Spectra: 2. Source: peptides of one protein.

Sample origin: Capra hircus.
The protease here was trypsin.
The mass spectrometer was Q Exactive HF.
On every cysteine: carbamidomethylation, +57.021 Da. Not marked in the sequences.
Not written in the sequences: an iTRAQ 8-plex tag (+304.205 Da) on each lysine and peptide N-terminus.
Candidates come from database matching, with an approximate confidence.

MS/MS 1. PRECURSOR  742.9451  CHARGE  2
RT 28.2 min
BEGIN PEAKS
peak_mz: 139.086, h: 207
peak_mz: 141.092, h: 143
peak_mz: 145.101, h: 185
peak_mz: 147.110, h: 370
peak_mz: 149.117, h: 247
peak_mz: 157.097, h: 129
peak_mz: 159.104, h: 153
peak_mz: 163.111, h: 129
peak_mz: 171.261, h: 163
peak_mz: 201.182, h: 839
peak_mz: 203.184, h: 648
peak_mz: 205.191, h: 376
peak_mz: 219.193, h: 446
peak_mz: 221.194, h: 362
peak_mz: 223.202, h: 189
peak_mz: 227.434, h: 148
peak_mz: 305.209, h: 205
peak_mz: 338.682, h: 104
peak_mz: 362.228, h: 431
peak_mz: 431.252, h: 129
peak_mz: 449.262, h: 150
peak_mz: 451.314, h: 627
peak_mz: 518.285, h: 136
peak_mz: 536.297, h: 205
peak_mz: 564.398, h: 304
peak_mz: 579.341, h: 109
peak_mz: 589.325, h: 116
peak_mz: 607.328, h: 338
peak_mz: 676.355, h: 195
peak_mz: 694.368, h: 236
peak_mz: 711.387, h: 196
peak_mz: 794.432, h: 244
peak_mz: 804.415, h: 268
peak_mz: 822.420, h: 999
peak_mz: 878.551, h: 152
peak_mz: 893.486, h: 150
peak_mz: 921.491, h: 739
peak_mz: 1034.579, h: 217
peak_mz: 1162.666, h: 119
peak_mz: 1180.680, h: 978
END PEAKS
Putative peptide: GSSASQVLK
Reliability: 99%
Fragment annotation: tag ion = 305.209, b1 = 362.228, b2-H2O = 431.252, b2 = 449.262, y1 = 451.314, b3-H2O = 518.285, b3 = 536.297, y2 = 564.398, b4-H2O = 589.325, b4 = 607.328, b5-H2O = 676.355, b5 = 694.368, b6-H2O = 804.415, b6 = 822.420, y5 = 878.551, b7 = 921.491, b8 = 1034.579

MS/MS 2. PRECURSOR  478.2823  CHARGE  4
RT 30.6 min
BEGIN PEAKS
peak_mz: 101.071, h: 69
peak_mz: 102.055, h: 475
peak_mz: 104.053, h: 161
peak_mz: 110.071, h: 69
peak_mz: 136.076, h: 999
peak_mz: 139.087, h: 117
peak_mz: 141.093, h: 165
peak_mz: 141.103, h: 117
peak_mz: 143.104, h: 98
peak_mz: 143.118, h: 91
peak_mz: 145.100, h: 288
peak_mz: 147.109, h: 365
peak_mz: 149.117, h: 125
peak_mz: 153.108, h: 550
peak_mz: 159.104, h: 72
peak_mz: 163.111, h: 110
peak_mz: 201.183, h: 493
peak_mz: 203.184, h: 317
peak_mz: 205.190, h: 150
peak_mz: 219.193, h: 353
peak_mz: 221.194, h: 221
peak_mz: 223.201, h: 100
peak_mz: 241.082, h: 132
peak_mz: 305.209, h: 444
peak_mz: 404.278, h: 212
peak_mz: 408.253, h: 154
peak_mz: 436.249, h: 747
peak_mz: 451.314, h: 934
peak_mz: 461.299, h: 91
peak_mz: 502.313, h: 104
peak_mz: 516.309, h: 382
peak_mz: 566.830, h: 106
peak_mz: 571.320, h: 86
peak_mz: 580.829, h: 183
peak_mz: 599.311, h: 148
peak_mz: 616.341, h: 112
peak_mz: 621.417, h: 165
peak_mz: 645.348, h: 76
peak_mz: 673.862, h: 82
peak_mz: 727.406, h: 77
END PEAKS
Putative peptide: MYKEEGLK
Reliability: 99%
Fragment annotation: imm(E) = 102.055, imm(M) = 104.053, imm(Y) = 136.076, tag ion = 305.209, a1 = 408.253, b1 = 436.249, y1 = 451.314, b3²⁺ = 516.309, a2 = 571.320, b4²⁺ = 580.829, b2 = 599.311, y3 = 621.417, b5²⁺ = 645.348, b6²⁺ = 673.862

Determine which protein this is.
Solute carrier family 25 member 3 (SLC25A3, A0A452G9E1).

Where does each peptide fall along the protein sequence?
MYKEEGLK (207-214), GSSASQVLK (296-304).

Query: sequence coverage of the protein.
Sequence coverage is 5% (17 of 362 residues).